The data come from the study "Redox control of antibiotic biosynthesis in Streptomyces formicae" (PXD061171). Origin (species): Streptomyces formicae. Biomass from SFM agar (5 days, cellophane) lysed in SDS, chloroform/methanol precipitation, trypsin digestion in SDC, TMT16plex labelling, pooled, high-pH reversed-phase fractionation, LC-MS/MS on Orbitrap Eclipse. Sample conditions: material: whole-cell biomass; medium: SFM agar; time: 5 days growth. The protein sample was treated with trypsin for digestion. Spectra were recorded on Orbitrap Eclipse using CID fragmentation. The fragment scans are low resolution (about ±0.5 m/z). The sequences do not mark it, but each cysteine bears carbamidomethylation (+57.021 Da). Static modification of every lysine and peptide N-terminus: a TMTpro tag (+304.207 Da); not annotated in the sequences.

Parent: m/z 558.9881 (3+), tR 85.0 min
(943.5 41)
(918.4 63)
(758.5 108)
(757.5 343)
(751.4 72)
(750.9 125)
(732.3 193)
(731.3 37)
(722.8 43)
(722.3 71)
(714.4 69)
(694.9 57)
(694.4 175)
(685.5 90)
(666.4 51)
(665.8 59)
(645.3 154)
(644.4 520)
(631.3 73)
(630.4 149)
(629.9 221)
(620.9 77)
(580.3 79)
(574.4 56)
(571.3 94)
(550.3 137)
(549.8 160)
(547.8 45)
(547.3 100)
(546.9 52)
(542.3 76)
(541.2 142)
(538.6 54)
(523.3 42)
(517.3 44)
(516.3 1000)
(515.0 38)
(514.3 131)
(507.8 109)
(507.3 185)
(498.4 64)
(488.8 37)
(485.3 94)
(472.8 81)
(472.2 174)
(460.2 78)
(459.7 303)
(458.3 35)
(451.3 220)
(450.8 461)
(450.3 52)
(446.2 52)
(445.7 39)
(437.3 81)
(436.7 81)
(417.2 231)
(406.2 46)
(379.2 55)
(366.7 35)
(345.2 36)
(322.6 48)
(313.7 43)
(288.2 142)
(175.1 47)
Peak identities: 175.1 y1; 288.2 y2; 379.2 y6^2; 406.2 b1; 417.2 y3; 450.8 b6-18^2; 459.7 b6^2; 472.2 y7^2; 485.3 b2-18; 498.4 y4-18; 507.3 b7-18^2; 516.3 y4; 517.3 y4 13C; 571.3 b8-18^2; 574.4 b3; 580.3 b8^2; 620.9 b9-18^2; 629.9 b9^2; 644.4 y5; 645.3 y5 13C; 685.5 b10-18^2; 694.4 b10^2; 732.3 b5; 750.9 b11^2; 757.5 y6; 758.5 y6 13C; 918.4 b6; 943.5 y7
Call: TPAGTWLQVELR (almost certain)
Source protein: Peptidase C39-like domain-containing protein (KY5_1182c, A0A291Q361); Position in protein: 118-129; Organism: Streptomyces formicae; Order not shown by the fragments: P2-A3, G4-T5